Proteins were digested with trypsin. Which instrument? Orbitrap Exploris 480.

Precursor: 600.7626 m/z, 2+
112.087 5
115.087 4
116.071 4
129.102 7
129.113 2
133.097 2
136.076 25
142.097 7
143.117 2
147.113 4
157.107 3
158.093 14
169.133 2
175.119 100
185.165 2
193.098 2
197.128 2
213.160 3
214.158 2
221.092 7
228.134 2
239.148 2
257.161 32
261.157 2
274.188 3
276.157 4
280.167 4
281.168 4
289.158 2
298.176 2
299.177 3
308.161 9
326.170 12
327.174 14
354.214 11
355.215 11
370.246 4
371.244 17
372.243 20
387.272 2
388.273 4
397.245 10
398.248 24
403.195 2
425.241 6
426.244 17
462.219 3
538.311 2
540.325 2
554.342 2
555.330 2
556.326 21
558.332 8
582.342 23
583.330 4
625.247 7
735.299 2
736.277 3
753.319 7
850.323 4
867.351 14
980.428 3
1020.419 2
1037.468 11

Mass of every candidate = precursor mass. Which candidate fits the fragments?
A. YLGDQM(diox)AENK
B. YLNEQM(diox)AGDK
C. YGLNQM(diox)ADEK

Answer: C

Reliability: 0.90
Fragment ions: 129.102 = y1-H2O+; 136.076 = imm(Y); 147.113 = y1+; 193.098 = a2+; 221.092 = b2+; 276.157 = y2+; 462.219 = y4+; 625.247 = y5+; 735.299 = y6-H2O+; 736.277 = y6-NH3+; 753.319 = y6+; 850.323 = y7-NH3+; 867.351 = y7+; 980.428 = y8+; 1020.419 = y9-NH3+; 1037.468 = y9+